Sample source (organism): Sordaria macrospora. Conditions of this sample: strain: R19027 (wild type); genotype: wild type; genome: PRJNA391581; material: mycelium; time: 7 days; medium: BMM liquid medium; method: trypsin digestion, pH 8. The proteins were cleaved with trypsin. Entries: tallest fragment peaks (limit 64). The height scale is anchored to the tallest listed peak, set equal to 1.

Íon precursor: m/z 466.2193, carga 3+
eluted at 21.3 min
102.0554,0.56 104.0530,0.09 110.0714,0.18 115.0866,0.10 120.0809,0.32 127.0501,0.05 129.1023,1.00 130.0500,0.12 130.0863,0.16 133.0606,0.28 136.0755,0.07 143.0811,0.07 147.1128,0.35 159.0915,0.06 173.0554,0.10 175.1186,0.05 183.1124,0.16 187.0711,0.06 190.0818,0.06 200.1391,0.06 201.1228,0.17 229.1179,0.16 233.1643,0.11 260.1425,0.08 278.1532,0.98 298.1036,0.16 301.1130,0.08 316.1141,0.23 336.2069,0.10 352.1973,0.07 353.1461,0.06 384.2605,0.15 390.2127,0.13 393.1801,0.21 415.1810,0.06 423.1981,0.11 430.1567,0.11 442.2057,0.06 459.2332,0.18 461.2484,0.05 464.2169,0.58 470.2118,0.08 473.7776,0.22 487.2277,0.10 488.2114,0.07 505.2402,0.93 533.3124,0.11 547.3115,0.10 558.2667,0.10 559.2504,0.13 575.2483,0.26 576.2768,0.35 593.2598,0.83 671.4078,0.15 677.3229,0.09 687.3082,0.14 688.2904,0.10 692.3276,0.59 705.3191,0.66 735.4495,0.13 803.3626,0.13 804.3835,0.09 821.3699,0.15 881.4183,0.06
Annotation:
m/z 147.1128: y1
m/z 278.1532: y2
m/z 393.1801: y3
m/z 464.2169: y4
m/z 593.2598: y5
m/z 692.3276: y6
m/z 821.3699: y7
m/z 390.2127: b3
m/z 505.2402: b4
m/z 576.2768: b5
m/z 705.3191: b6
m/z 804.3835: b7
m/z 129.1023: y1-H2O
m/z 130.0863: y1-NH3
m/z 260.1425: y2-H2O
m/z 575.2483: y5-H2O
m/z 803.3626: y7-H2O
m/z 487.2277: b4-H2O
m/z 488.2114: b4-NH3
m/z 558.2667: b5-H2O
m/z 559.2504: b5-NH3
m/z 687.3082: b6-H2O
m/z 688.2904: b6-NH3
m/z 677.3229: a6
m/z 187.0711: DA internal
m/z 201.1228: EV-CO internal
m/z 229.1179: EV internal
m/z 298.1036: DAE-H2O internal
m/z 301.1130: NDA internal
m/z 316.1141: DAE internal
m/z 415.1810: DAEV internal
m/z 430.1567: NDAE internal
m/z 102.0554: E immonium
m/z 104.0530: M immonium
m/z 120.0809: F immonium
Interpretation: KFNDAEVQ(+0.98)ADMK [very strong]
Matched intensity: 77% | Bonds covered: 9 of 11 | Measured neutral mass: 1395.636 Da | Order not fixed by the main ion series: K1-N3